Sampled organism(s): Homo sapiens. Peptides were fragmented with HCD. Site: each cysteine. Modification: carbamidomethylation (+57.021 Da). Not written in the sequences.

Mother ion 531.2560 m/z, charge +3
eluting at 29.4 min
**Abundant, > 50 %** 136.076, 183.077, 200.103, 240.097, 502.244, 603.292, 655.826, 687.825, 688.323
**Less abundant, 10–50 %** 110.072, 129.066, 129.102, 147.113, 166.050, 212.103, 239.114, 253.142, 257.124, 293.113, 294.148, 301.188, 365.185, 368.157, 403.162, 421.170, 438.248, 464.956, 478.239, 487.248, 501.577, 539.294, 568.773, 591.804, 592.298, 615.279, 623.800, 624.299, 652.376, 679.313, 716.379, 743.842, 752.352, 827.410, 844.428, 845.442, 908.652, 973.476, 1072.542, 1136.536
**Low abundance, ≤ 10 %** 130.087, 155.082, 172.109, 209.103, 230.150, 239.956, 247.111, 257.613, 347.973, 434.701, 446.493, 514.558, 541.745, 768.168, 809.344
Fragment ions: 200.103: b2 | 688.323: y11-NH3 2+ | 183.077: b2-NH3 | 136.076: Imm-Y | 687.825: y11-H2O 2+ | 603.292: y5 | 502.244: y4 | 365.185: y3 | 539.294: y5-CH4SO | 568.773: y9 2+ | 624.299: y10-H2O 2+ isotope | 1136.536: y9 | 239.114: internal TH | 623.800: y10-H2O 2+ | 294.148: y2 | 844.428: y7 | 403.162: internal QYE-H2O | 716.379: y6 | 827.410: y7-NH3 | 752.352: y12-NH3 2+ | 652.376: y6-CH4SO | 438.248: y4-CH4SO | 1072.542: y9-CH4SO | 478.239: y8-H2O 2+ | 973.476: y8 | 301.188: y3-CH4SO | 129.102: y1-H2O | 293.113: internal YE | 147.113: y1 | 421.170: internal QYE | 257.124: internal QQ | 110.072: Imm-H | 130.087: y1-NH3 | 230.150: y2-CH4SO | 209.103: internal HA | 172.109: a2
ID: AQQQYEQLTHAM[+15.9949]K (99%)
PTMs: oxidation on M12
Backbone bonds with an ion: 10 of 12
Protein match: Putative methyltransferase NSUN7 (NSUN7, Q8NE18)
Taxon: Homo sapiens
Order not shown by the fragments: A1-Q2